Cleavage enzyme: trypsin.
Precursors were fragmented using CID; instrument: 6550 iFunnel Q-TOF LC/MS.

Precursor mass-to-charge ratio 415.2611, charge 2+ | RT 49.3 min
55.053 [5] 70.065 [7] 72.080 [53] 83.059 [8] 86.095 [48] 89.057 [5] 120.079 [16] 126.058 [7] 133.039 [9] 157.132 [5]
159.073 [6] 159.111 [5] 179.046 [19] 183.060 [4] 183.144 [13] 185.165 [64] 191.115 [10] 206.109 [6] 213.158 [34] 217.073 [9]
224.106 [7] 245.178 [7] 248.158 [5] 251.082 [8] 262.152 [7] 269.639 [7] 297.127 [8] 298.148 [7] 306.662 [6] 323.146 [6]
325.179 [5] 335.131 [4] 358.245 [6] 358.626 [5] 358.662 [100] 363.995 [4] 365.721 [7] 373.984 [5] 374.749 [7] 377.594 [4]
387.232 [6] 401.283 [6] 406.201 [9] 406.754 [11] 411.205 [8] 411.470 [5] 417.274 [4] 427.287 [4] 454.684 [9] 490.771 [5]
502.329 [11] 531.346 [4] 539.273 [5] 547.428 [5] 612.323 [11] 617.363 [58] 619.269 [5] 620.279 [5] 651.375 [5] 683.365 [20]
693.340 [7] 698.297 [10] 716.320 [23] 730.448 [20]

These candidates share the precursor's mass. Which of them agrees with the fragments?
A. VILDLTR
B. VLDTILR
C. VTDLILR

Option B. Compare the matched b and y ions: 4 for A, 6 for B and 3 for C.

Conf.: probable
Assignments: 401.283 y(3); 502.329 y(4); 617.363 y(5); 730.448 y(6); 365.721 y(6)(2+); 213.158 b(2); 185.165 a(2); 406.754 parent-NH3(2+); 72.080 immonium V; 86.095 immonium L/I